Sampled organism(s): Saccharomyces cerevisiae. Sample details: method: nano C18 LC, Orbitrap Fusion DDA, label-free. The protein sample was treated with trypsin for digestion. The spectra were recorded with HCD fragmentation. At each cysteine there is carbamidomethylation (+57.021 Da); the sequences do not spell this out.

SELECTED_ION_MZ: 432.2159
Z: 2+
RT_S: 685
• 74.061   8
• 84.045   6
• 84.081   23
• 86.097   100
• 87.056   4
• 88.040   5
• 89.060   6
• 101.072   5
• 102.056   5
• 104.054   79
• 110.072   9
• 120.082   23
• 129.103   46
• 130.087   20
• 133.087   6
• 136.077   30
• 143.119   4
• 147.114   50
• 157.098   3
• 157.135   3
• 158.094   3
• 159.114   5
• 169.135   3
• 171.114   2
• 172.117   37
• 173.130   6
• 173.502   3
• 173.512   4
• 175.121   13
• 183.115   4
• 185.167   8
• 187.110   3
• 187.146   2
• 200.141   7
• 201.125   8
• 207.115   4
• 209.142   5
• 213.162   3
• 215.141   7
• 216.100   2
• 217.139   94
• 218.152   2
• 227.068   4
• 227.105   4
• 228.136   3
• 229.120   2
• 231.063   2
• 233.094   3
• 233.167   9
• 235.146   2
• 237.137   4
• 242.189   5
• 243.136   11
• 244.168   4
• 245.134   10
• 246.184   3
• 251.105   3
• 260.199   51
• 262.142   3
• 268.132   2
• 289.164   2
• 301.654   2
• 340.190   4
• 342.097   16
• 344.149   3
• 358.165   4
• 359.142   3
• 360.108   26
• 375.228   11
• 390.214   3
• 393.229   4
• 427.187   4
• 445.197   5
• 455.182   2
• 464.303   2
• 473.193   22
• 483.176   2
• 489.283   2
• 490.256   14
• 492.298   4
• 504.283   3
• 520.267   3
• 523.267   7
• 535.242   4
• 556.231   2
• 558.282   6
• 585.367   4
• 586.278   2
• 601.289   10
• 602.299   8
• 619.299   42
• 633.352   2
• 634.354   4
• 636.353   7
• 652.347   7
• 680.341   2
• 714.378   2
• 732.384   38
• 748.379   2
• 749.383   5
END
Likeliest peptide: MLEDDIK - high
Modifications: none
Mass error: +7.7 ppm
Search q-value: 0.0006
From protein: Translation initiation factor RLI1 (RLI1, Q03195)
Protein positions: 159-165
Precursor neutral mass: 862.417 Da
Residues whose order the peaks leave open: none
Assignments: 84.045 E-H2O immonium, 84.081 K-NH3 immonium, 86.097 L/I immonium, 88.040 D immonium, 102.056 E immonium, 104.054 M immonium, 129.103 y1-H2O, 130.087 y1-NH3, 147.114 y1, 201.125 internal DI-CO, 215.141 internal LE-CO, 217.139 a2, 229.120 internal DI, 231.063 internal DD, 242.189 y2-H2O, 243.136 internal LE, 245.134 b2, 260.199 y2, 342.097 internal EDD-H2O, 344.149 internal DDI, 358.165 internal LED, 360.108 internal EDD, 375.228 y3, 473.193 internal LEDD, 490.256 y4, 601.289 y5-H2O, 619.299 y5, 714.378 y6-H2O, 732.384 y6